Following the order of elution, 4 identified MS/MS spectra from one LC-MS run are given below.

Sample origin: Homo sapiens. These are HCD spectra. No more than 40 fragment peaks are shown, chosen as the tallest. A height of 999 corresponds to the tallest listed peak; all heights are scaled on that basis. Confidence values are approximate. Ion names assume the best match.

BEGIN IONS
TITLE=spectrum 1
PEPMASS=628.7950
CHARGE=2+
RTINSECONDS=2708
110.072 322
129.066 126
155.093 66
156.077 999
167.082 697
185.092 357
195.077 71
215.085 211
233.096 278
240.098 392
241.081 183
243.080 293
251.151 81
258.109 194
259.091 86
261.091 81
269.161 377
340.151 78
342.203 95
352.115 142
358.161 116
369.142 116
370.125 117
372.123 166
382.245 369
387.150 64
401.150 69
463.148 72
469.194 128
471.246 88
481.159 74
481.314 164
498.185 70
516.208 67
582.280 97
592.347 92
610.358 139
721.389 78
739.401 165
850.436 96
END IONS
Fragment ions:
immonium H: 110.07
y1: 156.08
a2: 233.10
internal EQ-H2O: 240.10
internal EE-H2O: 241.08
b2-H2O: 243.08
y2-H2O: 251.15
internal EQ: 258.11
internal EE: 259.09
b2: 261.09
y2: 269.16
internal EEV-H2O: 340.15
internal EVL: 342.20
internal EEV: 358.16
internal EQE-H2O: 369.14
b3-H2O: 372.12
y3: 382.25
internal EQE: 387.15
internal EEVL: 471.25
y4: 481.31
y5-H2O: 592.35
y5: 610.36
y6-H2O: 721.39
y6: 739.40
y7-NH3: 850.44
Candidate peptides: {"EMEQEEVLIH": "99%"}

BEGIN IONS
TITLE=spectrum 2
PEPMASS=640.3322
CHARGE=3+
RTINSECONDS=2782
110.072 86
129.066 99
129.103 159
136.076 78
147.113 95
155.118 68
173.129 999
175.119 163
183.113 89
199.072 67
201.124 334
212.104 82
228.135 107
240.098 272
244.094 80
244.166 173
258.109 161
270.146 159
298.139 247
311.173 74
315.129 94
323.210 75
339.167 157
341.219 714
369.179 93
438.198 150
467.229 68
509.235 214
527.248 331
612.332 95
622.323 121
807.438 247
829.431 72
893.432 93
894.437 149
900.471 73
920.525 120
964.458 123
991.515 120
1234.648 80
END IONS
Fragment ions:
immonium H: 110.07
y1-H2O: 129.10
y1: 147.11
a2: 173.13
b2-H2O: 183.11
b2: 201.12
internal QV: 228.14
internal EQ-H2O: 240.10
internal DQ: 244.09
y2: 244.17
internal EQ: 258.11
internal QAD: 315.13
y3-H2O: 323.21
y3: 341.22
internal SLHE: 467.23
y7: 807.44
y8: 920.53
y11: 1234.65
Candidate peptides: {"SLEQVQADQISLHEPPK": "90%"}

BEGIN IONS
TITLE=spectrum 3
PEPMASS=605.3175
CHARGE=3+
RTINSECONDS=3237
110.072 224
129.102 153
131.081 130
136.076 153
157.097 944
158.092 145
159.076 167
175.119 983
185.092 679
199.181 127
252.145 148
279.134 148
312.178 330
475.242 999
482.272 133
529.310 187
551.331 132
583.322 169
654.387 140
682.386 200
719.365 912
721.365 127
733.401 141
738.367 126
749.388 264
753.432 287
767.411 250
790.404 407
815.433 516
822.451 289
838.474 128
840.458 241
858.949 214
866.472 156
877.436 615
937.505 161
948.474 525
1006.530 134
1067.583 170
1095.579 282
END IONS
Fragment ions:
immonium H: 110.07
internal AS-CO: 131.08
immonium Y: 136.08
a2: 157.10
y1-NH3: 158.09
internal AS: 159.08
y1: 175.12
b2: 185.09
y2: 312.18
y3: 475.24
internal PLRD: 482.27
b5: 551.33
internal PLRDT: 583.32
internal PLRDTV: 682.39
y5: 719.37
b7-H2O: 749.39
b7: 767.41
y6: 790.40
y14^2: 815.43
a8: 838.47
y15^2: 858.95
b8: 866.47
y7: 877.44
b9: 937.51
y8: 948.47
b10-H2O: 1006.53
a11: 1067.58
b11: 1095.58
Candidate peptides: {"PSPLRDTVASALMYHR": "99%"}

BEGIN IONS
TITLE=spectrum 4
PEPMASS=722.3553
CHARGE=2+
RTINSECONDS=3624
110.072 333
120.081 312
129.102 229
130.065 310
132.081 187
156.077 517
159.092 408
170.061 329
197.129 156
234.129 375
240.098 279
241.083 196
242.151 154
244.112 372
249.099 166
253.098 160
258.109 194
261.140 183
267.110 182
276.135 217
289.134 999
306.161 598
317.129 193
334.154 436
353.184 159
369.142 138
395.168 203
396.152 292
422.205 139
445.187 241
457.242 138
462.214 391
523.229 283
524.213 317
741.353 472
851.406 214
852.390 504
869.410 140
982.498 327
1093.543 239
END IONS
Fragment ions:
immonium H: 110.07
immonium F: 120.08
y1: 156.08
immonium W: 159.09
internal QE-H2O: 240.10
internal QI: 242.15
internal QE: 258.11
y2-H2O: 267.11
internal FQ: 276.14
a2: 306.16
b2: 334.15
y3-H2O: 395.17
y3-NH3: 396.15
b3-NH3: 445.19
internal QIQS: 457.24
b3: 462.21
y4-H2O: 523.23
y4-NH3: 524.21
y6: 741.35
y7-H2O: 851.41
y7-NH3: 852.39
y7: 869.41
y8: 982.50
Candidate peptides: {"WFQIQSLQQEH": "99%"}